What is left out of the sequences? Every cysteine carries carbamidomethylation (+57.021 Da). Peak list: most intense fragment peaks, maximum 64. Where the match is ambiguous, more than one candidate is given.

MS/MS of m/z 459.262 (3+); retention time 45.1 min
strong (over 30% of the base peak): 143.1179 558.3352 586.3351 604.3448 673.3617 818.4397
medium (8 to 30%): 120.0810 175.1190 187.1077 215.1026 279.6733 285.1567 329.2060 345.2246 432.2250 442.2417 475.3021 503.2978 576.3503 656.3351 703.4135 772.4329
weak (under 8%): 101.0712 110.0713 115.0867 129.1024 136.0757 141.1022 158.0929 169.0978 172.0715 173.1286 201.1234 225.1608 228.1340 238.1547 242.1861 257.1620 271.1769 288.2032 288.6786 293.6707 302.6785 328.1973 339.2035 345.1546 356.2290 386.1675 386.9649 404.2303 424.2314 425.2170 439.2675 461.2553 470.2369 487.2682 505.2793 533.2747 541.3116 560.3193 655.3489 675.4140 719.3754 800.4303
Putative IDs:
#1 VK(+14.02)GGFTVDVNGIR | 85%
Modifications: methylation on K2
Bonds covered: 9 of 12
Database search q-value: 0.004
Residues whose order the peaks leave open: V1-K2, V9-N10
Marked peaks:
m/z 673.3617: y6
m/z 586.3351: b6-18
m/z 558.3352: y5
m/z 604.3448: b6
m/z 818.4397: b8
m/z 175.1190: y1
m/z 187.1077: internal VD-28
m/z 345.2246: y3
m/z 442.2417: y4-17
m/z 503.2978: b5
m/z 120.0810: Imm-F
m/z 576.3503: a6
m/z 215.1026: internal VD
m/z 656.3351: y6-17
m/z 475.3021: a5
m/z 285.1567: internal NGI
m/z 279.6733: y5(2+)
m/z 703.4135: b7
m/z 772.4329: y7
m/z 172.0715: internal NG
m/z 173.1286: internal TV-28
m/z 158.0929: y1-17
m/z 242.1861: b2
m/z 201.1234: internal TV
m/z 328.1973: y3-17
m/z 404.2303: internal K(+14.02)GGF
m/z 541.3116: y5-17
m/z 356.2290: b4
m/z 675.4140: a7
m/z 293.6707: b6-18(2+)
m/z 800.4303: b8-18
m/z 386.1675: internal DVNG
m/z 655.3489: y6-18
m/z 288.2032: y2
m/z 271.1769: y2-17
m/z 225.1608: b2-17
m/z 257.1620: internal K(+14.02)GG
m/z 339.2035: b4-17
m/z 141.1022: b3-18(2+)
m/z 302.6785: b6(2+)

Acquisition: Protein digestion was performed with trypsin.